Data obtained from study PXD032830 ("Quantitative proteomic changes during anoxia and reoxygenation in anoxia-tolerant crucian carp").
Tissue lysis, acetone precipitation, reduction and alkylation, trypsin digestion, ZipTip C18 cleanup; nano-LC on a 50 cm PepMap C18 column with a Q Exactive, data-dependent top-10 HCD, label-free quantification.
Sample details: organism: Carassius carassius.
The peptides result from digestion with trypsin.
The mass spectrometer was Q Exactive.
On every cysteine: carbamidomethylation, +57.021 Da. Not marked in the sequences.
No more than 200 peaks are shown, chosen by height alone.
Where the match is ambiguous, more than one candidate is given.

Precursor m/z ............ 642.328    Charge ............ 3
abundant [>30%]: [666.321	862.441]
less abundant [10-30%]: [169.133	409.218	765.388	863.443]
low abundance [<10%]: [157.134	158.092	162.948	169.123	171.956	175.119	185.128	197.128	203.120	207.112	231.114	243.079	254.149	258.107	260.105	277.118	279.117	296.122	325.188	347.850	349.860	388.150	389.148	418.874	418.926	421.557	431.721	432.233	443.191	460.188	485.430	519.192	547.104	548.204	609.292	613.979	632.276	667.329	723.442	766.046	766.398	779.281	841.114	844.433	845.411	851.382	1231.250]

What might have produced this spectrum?
* LAMQEFMVLPVGAESFR - 99%

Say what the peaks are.
- a2, 157.134
- y1-NH3, 158.092
- internal-PV-CO, 169.133
- y1, 175.119
- b2, 185.128
- internal-PV, 197.128
- internal-MV-CO, 203.120
- internal-MV, 231.114
- internal-PVG, 254.149
- internal-QE, 258.107
- internal-MQ, 260.105
- internal-EF, 277.118
- internal-FM, 279.117
- internal-PVGA, 325.188
- internal-MQE, 389.148
- y3, 409.218
- y8 2+, 431.721
- internal-AMQE, 460.188
- y6, 666.321
- y6 iso1, 667.329
- y7, 765.388
- y7 iso1, 766.398
- y8-H2O, 844.433
- y8-NH3, 845.411
- b7, 851.382
- y8, 862.441
- y8 iso1, 863.443

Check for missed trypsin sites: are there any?
No, none.